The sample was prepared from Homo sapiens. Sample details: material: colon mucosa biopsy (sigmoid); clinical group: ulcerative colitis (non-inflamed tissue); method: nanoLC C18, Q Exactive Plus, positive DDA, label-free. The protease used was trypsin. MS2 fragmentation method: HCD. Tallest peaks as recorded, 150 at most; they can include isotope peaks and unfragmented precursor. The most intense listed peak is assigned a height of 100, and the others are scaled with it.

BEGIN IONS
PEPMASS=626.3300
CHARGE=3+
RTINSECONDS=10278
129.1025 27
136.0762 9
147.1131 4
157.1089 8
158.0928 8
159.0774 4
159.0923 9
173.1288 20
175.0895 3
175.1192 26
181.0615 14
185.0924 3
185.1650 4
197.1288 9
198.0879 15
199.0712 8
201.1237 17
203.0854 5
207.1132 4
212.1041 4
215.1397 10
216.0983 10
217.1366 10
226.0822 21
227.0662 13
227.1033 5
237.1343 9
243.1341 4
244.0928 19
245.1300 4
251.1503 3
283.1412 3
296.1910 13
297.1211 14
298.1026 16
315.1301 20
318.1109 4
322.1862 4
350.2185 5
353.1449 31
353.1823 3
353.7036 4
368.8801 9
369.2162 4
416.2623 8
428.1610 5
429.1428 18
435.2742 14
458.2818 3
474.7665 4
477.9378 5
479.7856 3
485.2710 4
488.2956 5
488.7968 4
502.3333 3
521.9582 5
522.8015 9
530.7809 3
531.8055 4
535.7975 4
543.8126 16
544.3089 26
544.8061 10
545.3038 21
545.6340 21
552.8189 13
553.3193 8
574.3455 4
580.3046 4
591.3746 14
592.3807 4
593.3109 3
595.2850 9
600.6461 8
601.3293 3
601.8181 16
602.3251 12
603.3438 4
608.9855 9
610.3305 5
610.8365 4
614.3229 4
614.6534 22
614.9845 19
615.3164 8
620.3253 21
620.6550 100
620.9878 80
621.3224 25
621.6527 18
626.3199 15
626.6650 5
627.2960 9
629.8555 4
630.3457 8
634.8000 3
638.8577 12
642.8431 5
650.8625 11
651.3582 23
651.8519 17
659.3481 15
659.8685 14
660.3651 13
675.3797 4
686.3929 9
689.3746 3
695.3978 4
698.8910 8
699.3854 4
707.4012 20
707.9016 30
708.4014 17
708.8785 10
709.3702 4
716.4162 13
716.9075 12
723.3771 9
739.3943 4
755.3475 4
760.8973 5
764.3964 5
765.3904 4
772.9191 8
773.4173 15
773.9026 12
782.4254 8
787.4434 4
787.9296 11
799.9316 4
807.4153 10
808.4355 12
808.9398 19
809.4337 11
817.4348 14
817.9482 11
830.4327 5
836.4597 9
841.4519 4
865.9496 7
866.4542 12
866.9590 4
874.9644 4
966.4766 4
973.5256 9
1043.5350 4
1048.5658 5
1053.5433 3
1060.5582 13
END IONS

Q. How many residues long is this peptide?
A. Residues: 15.

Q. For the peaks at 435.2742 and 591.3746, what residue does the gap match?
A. They sit 156.1004 apart, and that matches arginine (R) (residue mass 156.1011).

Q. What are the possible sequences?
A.
- QDAMLVDELRDRLFR 0.99

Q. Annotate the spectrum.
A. 157.1089 (y1-H2O+), 158.0928 (y1-NH3+), 175.0895 (internal-AM-CO), 175.1192 (y1+), 203.0854 (internal-AM), 215.1397 (internal-EL-CO), 216.0983 (a2+), 226.0822 (b2-H2O+), 227.0662 (b2-NH3+), 243.1341 (internal-EL), 244.0928 (b2+), 296.1910 (y4++), 297.1211 (b3-H2O+), 298.1026 (b3-NH3+), 315.1301 (b3+), 318.1109 (internal-DAM), 322.1862 (y2+), 353.7036 (y5++), 428.1610 (b4-H2O+), 429.1428 (b4-NH3+), 435.2742 (y3+), 479.7856 (y7-NH3++), 488.2956 (y7++), 488.7968 (y7++ M+1), 543.8126 (y8-H2O++), 544.3089 (y8-NH3++), 544.8061 (y8-NH3++ M+1), 545.3038 (y13+++), 545.6340 (y13+++ M+1), 552.8189 (y8++), 553.3193 (y8++ M+1), 574.3455 (y4-NH3+), 591.3746 (y4+), 592.3807 (y4+ M+1), 601.3293 (y9-H2O++), 601.8181 (y9-NH3++), 602.3251 (y9-NH3++ M+1), 610.3305 (y9++), 610.8365 (y9++ M+1), 620.3253 (parent-H2O+++), 620.6550 (parent-NH3+++), 620.9878 (parent-NH3+++ M+1), 621.3224 (parent-NH3+++ M+2), 621.6527 (parent-NH3+++ M+3), 634.8000 (b11-H2O++), 650.8625 (y10-H2O++), 651.3582 (y10-NH3++), 659.8685 (y10++), 660.3651 (y10++ M+1), 689.3746 (y5-NH3+), 707.4012 (y11-H2O++), 707.9016 (y11-NH3++), 708.4014 (y11-NH3++ M+1), 716.4162 (y11++), 755.3475 (b7-H2O+), 772.9191 (y12-H2O++), 773.4173 (y12-NH3++), 808.4355 (y13-H2O++), 808.9398 (y13-NH3++), 817.4348 (y13++), 865.9496 (y14-H2O++), 866.4542 (y14-NH3++), 866.9590 (y14-NH3++ M+1), 874.9644 (y14++)